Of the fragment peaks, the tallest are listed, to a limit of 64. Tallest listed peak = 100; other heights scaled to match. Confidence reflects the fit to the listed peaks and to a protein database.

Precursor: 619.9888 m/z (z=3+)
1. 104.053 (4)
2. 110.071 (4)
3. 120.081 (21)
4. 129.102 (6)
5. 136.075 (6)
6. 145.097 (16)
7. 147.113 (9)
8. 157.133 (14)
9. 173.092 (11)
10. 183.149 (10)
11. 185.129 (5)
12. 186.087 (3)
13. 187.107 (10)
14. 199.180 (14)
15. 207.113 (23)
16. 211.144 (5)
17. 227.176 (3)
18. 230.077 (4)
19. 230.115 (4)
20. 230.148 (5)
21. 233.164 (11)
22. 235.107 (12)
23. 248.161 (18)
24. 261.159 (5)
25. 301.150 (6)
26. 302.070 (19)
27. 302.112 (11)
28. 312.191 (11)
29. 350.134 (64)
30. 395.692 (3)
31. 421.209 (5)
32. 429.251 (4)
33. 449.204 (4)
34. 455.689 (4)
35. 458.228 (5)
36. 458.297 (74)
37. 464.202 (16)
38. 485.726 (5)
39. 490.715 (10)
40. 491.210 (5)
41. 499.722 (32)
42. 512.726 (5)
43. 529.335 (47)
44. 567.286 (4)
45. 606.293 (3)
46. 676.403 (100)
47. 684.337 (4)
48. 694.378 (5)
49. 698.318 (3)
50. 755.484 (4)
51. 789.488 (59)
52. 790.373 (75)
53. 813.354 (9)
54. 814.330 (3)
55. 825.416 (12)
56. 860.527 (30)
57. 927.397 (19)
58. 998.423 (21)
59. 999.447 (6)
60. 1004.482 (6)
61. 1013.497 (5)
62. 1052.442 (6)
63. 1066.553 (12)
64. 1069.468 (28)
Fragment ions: y1 147.113, y2 248.161, y4 458.297, y5 529.335, y6 676.403, y7 789.488, y8 860.527, b5 567.286, b6 698.318, b7 813.354, b8 927.397, b8++ 464.202, b9 998.423, b9++ 499.722, b10 1069.468, y1-H2O 129.102, y2-H2O 230.148, b8-NH3++ 455.689, b9-H2O++ 490.715, b9-NH3++ 491.210, b10-NH3 1052.442, internal-AL-CO 157.133, internal-PI-CO 183.149, internal-AL 185.129, internal-NA 186.087, internal-PI 211.144, internal-DN 230.077, internal-LF-CO 233.164, internal-LF 261.159, internal-PIT 312.191, internal-LFAP 429.251, M immonium 104.053, H immonium 110.071, F immonium 120.081
Proposed sequence: LTHQSMDNAALFAPITK
Reliability: 99%
Elemental formula: C82H132N22O25S
Theoretical neutral mass: 1856.9455 Da
Precursor error: -0.5 ppm
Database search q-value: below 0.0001
Organism: Liquorilactobacillus hordei
Residues whose order the peaks leave open: L1-S5, P14-I15
Probably co-isolated: TAGAIMATEFVK, charge 2, m/z 619.83; its peaks: b2 173.092, b3 230.115, b4 301.150, y6 694.378, y7 825.416, y10 1066.553

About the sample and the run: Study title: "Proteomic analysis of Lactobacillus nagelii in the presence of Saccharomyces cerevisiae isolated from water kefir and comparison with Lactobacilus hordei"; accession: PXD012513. Recorded for this sample: organism: Liquorilactobacillus hordei; strain: TMW 1.1822; material: whole culture cells; treatment: none (single culture); time: 10 hour; medium: water kefir medium. The peptides come from proteins digested with trypsin. Instrument: Q Exactive HF, HCD.